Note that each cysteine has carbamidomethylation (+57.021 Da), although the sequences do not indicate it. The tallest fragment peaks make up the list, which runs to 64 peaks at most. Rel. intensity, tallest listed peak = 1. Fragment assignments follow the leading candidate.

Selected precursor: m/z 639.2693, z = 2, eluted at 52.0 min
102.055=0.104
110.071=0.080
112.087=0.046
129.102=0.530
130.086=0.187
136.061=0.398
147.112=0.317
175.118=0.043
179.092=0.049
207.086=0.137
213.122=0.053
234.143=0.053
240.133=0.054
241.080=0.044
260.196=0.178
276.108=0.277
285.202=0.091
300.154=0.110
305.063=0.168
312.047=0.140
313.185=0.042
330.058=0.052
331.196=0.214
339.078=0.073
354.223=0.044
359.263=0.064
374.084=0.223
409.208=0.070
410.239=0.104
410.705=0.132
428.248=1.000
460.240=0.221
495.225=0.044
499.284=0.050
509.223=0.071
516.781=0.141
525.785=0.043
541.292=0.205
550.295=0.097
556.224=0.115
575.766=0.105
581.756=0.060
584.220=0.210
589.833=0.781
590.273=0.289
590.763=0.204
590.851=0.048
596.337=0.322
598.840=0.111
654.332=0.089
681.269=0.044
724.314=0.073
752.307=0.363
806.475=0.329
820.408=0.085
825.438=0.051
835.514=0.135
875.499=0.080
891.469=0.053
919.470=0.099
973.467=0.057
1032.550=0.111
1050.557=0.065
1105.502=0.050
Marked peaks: 147.112 y1 +K | 234.143 y2 +S | 331.196 y3 +P | 428.248 y4 +P | 499.284 y5 +A | 596.337 y6 +P | 806.475 y8 +PL | 973.467 y9 +S(ph) | 305.063 b2 +S(ph)H | 129.102 y1-H2O | 130.086 y1-NH3 | 313.185 y3-H2O | 410.239 y4-H2O | 875.499 y9-H3PO4 | 207.086 b2-H3PO4 | 374.084 b3-H3PO4 | 584.220 b5-H3PO4 | 681.269 b6-H3PO4 | 752.307 b7-H3PO4 | 590.273 precursor-H3PO4++ | 110.071 immonium H
Likeliest peptide: S(ph)HS(ph)PLPAPPSK
Confidence: 99%
Molecular formula: C50H82N14O21P2
Calculated monoisotopic mass: 1276.5254 Da
Stretches of unproven order: S1-H2, P4-L5

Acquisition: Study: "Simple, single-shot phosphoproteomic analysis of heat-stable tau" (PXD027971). The study's record names Macaca mulatta and Rattus norvegicus. Heat-stable (boiled, high salt, beta-mercaptoethanol) brain lysate; DTT or TCEP reduction, iodoacetamide alkylation, trypsin digestion, C18 desalting; total or TiO2-enriched phosphopeptides; nanoAcquity C18 140 min gradient, Q Exactive Plus, top-20 DDA HCD. The sample was digested using trypsin.